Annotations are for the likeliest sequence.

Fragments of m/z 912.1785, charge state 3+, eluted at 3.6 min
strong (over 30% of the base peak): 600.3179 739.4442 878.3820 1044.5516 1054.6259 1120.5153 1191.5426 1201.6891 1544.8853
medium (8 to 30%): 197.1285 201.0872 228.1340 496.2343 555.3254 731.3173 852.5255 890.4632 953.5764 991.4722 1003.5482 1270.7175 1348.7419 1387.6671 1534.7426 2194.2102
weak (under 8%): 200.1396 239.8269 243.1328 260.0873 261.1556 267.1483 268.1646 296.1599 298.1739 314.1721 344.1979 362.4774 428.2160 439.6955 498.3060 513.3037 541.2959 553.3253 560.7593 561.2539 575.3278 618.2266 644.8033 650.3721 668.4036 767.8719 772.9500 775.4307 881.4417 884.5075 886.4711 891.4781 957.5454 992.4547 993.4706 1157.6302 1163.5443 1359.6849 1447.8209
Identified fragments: 600.3179 y5, 886.4711 y8, 1044.5516 y10, 1157.6302 y11, 1270.7175 y12, 884.5075 y17^2+, 2194.2102 y21, 201.0872 b2, 314.1721 b3, 428.2160 b4, 541.2959 b5, 296.1599 b3-H2O, 513.3037 a5
Leading candidate: EALNIAQNLGLDLVLISASAKPPVC[Carbamidomethyl]K, 90%
Mods: carbamidomethylation on C25 | Elemental formula: C121H208N32O37S | Explained intensity: 20% | Bonds covered: 10 of 25 | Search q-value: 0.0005 | Protein match: Translation initiation factor IF-3 (infC, A0AAD1DAQ1) | Residues whose order the peaks leave open: E1-A2, A6-L9, G10-V14, S17-A18, S19-K21, P22-K26
Probable co-eluting peptide: REGC[Carbamidomethyl]DLFIEAPVFFTTIALGHTIK (3+, m/z 912.48): 498.3060 y4, 555.3254 y5, 618.2266 b5, 731.3173 b6, 739.4442 y7, 852.5255 y8, 878.3820 b7, 953.5764 y9, 991.4722 b8, 1054.6259 y10, 1120.5153 b9, 1191.5426 b10, 1201.6891 y11, 1387.6671 b12, 1534.7426 b13, 1544.8853 y14

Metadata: The sample: organism: Helicobacter pylori. Digested with trypsin.